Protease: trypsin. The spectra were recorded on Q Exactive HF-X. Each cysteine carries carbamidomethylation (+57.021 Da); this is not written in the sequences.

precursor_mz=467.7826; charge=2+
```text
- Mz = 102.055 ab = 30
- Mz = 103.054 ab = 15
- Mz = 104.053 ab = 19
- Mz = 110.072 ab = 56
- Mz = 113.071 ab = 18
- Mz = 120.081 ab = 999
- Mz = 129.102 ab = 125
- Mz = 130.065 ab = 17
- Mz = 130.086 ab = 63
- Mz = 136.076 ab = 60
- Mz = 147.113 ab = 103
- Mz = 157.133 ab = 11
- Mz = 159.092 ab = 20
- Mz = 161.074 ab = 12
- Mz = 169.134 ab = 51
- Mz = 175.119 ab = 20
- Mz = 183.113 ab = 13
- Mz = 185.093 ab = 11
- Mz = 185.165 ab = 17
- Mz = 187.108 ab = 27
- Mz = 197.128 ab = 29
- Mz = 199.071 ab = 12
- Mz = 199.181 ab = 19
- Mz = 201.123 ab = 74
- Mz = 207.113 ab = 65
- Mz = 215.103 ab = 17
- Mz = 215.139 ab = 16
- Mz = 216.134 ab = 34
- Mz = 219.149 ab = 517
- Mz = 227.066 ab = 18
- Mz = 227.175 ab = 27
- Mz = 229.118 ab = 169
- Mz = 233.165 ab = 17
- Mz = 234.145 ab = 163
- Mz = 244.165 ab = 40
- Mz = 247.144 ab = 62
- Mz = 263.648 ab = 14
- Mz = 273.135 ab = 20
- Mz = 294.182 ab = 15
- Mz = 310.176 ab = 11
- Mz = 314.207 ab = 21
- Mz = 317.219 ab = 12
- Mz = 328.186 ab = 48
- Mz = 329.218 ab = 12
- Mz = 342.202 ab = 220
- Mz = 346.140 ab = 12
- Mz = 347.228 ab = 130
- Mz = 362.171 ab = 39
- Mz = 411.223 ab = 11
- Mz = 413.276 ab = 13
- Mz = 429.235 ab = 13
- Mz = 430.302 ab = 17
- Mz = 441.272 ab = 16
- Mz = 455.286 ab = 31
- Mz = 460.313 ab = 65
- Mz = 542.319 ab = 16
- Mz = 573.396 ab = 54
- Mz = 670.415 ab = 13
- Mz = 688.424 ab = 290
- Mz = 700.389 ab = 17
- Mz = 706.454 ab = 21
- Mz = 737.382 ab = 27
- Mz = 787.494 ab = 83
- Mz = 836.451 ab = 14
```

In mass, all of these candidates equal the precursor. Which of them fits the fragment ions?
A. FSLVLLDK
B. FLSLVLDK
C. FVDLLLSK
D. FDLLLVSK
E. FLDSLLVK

Select C (FVDLLLSK). b and y ions with a match: 2 for A, 2 for B, 9 for C, 3 for D and 2 for E.

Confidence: 99%
Peak identities: immonium F at 120.081 | a(2)+ at 219.149 | y(6)+ at 688.424 | int(DLL) at 342.202 | int(DL) at 229.118 | y(2)+ at 234.145 | y(3)+ at 347.228 | y(1)-H2O+ at 129.102 | y(1)+ at 147.113 | y(7)+ at 787.494 | int(LS) at 201.123 | y(4)+ at 460.313 | y(1)-NH3+ at 130.086 | b(2)+ at 247.144 | y(5)+ at 573.396 | int(VDL) at 328.186 | b(3)+ at 362.171 | y(2)-H2O+ at 216.134 | int(DLLL) at 455.286 | int(VD-CO) at 187.108 | int(LL) at 227.175 | int(LLS) at 314.207 | int(LL-CO) at 199.181 | int(VD) at 215.103 | int(VDLL) at 441.272 | int(LS-H2O) at 183.113 | y(6)-H2O+ at 670.415 | y(3)-H2O+ at 329.218